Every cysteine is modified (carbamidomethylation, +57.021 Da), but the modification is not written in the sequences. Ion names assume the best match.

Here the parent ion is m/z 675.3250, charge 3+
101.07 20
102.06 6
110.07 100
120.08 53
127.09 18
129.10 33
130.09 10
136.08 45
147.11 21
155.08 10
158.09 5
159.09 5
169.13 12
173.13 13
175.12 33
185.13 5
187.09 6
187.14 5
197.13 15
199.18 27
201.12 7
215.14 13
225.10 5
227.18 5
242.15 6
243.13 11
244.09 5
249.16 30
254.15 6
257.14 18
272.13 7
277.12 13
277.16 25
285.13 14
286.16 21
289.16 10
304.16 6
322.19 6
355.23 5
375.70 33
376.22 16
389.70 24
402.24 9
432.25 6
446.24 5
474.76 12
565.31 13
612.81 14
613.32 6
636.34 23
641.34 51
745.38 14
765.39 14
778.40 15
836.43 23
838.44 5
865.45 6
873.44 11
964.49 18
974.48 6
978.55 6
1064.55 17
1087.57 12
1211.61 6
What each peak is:
* 175.12 = y1+
* 289.16 = y2+
* 402.24 = y3+
* 565.31 = y4+
* 636.34 = y5+
* 765.39 = y6+
* 836.43 = y7+
* 964.49 = y8+
* 277.16 = b2+
* 158.09 = y1-NH3+
* 272.13 = y2-NH3+
* 249.16 = a2+
* 101.07 = imm Q
* 102.06 = imm E
* 136.08 = imm Y
Possible sequences:
  LYLEDDDPVQAEAYINR | 99%
Modifications: none | Calculated mass: 2022.9535 Da | Precursor mass error: -0.1 ppm | Matched intensity: 28% | Bond coverage: 9 of 16 | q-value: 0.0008 | Species: Felis catus | Order not shown by the fragments: L1-Y2, L3-V9
Likely interfering peptide: IIGAVDQIQLTQAQLEER, 3+, precursor 675.70. Ions: b2+ 227.18, y2+ 304.16, b4+ 355.23, y6+ 745.38, y7+ 873.44, y8+ 974.48, y9+ 1087.57

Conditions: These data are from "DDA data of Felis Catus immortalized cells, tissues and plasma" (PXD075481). Source organism: Felis catus. Sample conditions: material: brain tissue; health: healthy. Cleaved with trypsin. Spectra from Q Exactive HF, fragmentation method HCD.